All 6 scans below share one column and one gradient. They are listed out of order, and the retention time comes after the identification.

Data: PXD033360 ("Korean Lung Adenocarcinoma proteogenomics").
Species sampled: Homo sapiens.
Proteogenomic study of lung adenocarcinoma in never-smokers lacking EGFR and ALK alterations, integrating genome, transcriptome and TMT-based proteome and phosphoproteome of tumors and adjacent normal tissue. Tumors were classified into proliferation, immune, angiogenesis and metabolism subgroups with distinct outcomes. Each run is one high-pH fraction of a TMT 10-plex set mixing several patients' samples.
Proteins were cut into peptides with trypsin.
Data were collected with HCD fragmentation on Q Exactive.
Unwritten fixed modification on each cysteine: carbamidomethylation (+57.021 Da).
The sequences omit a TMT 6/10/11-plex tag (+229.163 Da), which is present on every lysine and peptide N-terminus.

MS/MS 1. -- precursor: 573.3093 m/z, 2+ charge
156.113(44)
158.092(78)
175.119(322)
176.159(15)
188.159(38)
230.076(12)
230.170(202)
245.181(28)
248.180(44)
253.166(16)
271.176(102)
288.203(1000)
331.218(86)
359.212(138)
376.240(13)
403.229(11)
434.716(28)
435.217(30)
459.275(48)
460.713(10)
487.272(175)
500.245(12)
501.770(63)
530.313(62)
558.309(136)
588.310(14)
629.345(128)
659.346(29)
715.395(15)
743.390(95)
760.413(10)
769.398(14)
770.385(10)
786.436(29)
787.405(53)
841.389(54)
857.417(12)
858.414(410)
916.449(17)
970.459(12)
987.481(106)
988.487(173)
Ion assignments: 158.09 -> y1-NH3 | 175.12 -> y1 | 230.08 -> int ND | 230.17 -> whole tag | 271.18 -> y2-NH3 | 288.20 -> y2 | 331.22 -> a1 | 359.21 -> b1 | 403.23 -> y3 | 459.28 -> a2 | 487.27 -> b2 | 500.25 -> y4-NH3 | 530.31 -> a3 | 558.31 -> b3 | 588.31 -> y5 | 629.35 -> b4 | 659.35 -> y6 | 715.40 -> a5 | 743.39 -> b5 | 769.40 -> y7-H2O | 770.39 -> y7-NH3 | 787.41 -> y7 | 841.39 -> b6-NH3 | 858.41 -> b6
ID: EQAANDLR
Conf.: 99%
RT: 75.1 min

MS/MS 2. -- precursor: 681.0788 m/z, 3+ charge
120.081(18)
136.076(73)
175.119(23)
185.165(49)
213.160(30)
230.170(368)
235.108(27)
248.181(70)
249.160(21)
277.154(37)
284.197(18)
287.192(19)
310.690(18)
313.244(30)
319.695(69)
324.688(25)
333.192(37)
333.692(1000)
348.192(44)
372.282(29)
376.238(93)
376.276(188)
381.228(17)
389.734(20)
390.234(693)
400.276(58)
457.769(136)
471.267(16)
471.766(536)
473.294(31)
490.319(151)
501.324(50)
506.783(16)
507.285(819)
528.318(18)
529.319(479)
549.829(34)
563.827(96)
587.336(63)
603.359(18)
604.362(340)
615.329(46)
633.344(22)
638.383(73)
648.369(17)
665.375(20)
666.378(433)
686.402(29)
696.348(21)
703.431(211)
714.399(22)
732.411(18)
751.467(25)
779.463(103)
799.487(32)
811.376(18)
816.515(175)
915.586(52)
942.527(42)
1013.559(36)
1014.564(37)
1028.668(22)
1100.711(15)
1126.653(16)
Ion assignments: 136.08 -> Imm-Y | 185.17 -> int LV-CO | 213.16 -> int LV | 230.17 -> whole tag | 235.11 -> int YA | 249.16 -> int LY-CO | 277.15 -> int LY | 284.20 -> int ALV | 287.19 -> b1 | 324.69 -> b4-H2O²⁺ | 333.69 -> b4²⁺ | 348.19 -> int LYA | 372.28 -> a2 | 376.28 -> y1 | 381.23 -> b5-H2O²⁺ | 390.23 -> b5²⁺ | 400.28 -> b2 | 471.77 -> b6²⁺ | 473.29 -> y2-NH3 | 490.32 -> y2 | 501.32 -> a3 | 507.29 -> b7²⁺ | 529.32 -> b3 | 563.83 -> b8²⁺ | 587.34 -> y3-NH3 | 604.36 -> y3 | 638.38 -> a4 | 648.37 -> b4-H2O | 666.38 -> b4 | 686.40 -> y4-NH3 | 703.43 -> y4 | 751.47 -> a5 | 779.46 -> b5 | 799.49 -> y5-NH3 | 816.52 -> y5 | 915.59 -> y6 | 942.53 -> b6 | 1013.56 -> b7 | 1014.56 -> b7 isotope | 1028.67 -> y7 | 1126.65 -> b8
ID: GLQ[+0.9840]HLYALVLVNNK
Conf.: 99%
RT: 159.9 min

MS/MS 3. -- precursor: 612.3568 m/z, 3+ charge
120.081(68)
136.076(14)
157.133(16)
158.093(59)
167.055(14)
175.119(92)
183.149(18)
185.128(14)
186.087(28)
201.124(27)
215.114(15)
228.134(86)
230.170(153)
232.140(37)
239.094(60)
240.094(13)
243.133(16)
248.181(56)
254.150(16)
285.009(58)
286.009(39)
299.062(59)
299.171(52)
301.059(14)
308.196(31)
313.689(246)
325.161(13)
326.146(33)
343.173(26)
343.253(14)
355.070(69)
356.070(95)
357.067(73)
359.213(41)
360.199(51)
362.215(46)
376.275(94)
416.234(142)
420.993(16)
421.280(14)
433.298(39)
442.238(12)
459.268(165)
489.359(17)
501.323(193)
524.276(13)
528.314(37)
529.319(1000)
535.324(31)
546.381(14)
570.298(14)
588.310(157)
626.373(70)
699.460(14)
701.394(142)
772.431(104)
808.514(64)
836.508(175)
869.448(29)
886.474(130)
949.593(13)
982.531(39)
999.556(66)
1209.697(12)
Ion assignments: 157.13 -> int AL-CO | 158.09 -> y1-NH3 | 175.12 -> y1 | 185.13 -> int AL | 186.09 -> int NA | 215.11 -> y2-NH3 | 228.13 -> int LN | 230.17 -> whole tag | 232.14 -> y2 | 243.13 -> int LE | 299.17 -> int LNA | 308.20 -> int LPP | 343.17 -> y3-NH3 | 359.21 -> b1 | 360.20 -> y3 | 416.23 -> b2 | 421.28 -> int LPPI | 442.24 -> y4-NH3 | 459.27 -> y4 | 501.32 -> a3 | 529.32 -> b3 | 535.32 -> int PPILN | 570.30 -> y5-H2O | 588.31 -> y5 | 626.37 -> b4 | 701.39 -> y6 | 772.43 -> y7 | 808.51 -> a6 | 836.51 -> b6 | 869.45 -> y8-NH3 | 886.47 -> y8 | 949.59 -> b7 | 982.53 -> y9-NH3 | 999.56 -> y9 | 1209.70 -> y11
ID: EGLPPILNALEVQGR
Conf.: 99%
RT: 168.7 min

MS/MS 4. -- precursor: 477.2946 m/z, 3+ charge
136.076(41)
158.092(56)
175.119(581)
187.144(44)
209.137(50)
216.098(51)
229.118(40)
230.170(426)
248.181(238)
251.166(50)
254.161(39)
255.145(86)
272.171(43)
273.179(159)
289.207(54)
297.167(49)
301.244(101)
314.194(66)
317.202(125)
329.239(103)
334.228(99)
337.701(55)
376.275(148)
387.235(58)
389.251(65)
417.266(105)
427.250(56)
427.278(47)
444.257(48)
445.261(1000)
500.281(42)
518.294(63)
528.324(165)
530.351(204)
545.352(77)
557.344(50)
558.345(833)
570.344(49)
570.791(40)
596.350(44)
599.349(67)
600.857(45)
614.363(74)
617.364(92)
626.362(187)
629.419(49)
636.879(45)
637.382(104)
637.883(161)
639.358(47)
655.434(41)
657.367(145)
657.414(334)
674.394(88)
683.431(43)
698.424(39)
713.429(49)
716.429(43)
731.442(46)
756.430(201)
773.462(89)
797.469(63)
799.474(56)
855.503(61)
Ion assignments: 158.09 -> y1-NH3 | 175.12 -> y1 | 229.12 -> int VE | 230.17 -> whole tag | 273.18 -> y4²⁺ | 289.21 -> a1 | 314.19 -> y2-NH3 | 317.20 -> b1 | 337.70 -> y5²⁺ | 387.24 -> y6²⁺ | 417.27 -> a2 | 427.25 -> b2-H2O | 427.28 -> y3-NH3 | 445.26 -> b2 | 500.28 -> int ETIR | 528.32 -> y4-NH3 | 530.35 -> a3 | 545.35 -> y4 | 557.34 -> y9²⁺ | 558.35 -> b3 | 629.42 -> a4 | 657.37 -> y5-NH3 | 657.41 -> b4 | 674.39 -> y5 | 756.43 -> y6-NH3 | 773.46 -> y6 | 855.50 -> y7-NH3
ID: SQLVVETIRR
Conf.: 99%
RT: 104.8 min

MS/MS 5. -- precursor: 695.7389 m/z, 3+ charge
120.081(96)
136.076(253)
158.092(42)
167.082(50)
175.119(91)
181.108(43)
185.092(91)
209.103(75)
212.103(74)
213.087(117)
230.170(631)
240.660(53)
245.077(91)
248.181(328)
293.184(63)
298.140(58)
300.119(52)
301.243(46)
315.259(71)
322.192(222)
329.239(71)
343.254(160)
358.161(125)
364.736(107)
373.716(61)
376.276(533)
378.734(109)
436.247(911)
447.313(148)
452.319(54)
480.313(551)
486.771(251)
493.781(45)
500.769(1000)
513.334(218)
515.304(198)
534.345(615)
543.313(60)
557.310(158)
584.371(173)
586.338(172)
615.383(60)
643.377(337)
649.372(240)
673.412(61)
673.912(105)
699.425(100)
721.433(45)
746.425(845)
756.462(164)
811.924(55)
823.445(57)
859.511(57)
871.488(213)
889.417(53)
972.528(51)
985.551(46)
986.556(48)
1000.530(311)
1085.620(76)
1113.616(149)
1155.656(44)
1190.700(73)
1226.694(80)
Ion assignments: 136.08 -> Imm-Y | 185.09 -> int PD-CO | 213.09 -> int PD | 230.17 -> whole tag | 240.66 -> b2²⁺ | 245.08 -> int DE | 300.12 -> int PDS | 315.26 -> a1 | 322.19 -> b3²⁺ | 343.25 -> b1 | 358.16 -> int IDE | 373.72 -> y5²⁺ | 376.28 -> y1 | 378.73 -> b4²⁺ | 436.25 -> b5²⁺ | 447.31 -> y2 | 452.32 -> a2 | 480.31 -> b2 | 500.77 -> b6²⁺ | 534.35 -> y3 | 557.31 -> b7²⁺ | 615.38 -> a3 | 643.38 -> b3 | 649.37 -> y4 | 746.43 -> y5 | 756.46 -> b4 | 859.51 -> y6 | 871.49 -> b5 | 1000.53 -> b6 | 1085.62 -> a7 | 1113.62 -> b7 | 1226.69 -> b8
ID: IHYIDELLIPDSAK
Conf.: 99%
RT: 158.5 min

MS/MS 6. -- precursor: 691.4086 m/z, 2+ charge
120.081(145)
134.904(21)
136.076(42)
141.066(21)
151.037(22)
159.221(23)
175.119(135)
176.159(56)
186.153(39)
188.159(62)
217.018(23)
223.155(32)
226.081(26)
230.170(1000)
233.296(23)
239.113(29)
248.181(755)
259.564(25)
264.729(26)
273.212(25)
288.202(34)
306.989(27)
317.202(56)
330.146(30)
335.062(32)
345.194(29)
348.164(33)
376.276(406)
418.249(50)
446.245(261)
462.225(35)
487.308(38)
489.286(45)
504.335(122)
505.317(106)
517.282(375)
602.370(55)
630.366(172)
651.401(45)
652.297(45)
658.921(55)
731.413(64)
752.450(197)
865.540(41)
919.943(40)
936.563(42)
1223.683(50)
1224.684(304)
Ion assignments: 120.08 -> Imm-F | 230.17 -> whole tag | 317.20 -> b1 | 376.28 -> y1 | 418.25 -> a2 | 446.25 -> b2 | 487.31 -> y2-NH3 | 489.29 -> a3 | 504.34 -> y2 | 517.28 -> b3 | 602.37 -> a4 | 630.37 -> b4 | 651.40 -> y3 | 731.41 -> b5 | 752.45 -> y4 | 865.54 -> y5
ID: SEAITFQK
Conf.: 99%
RT: 121.6 min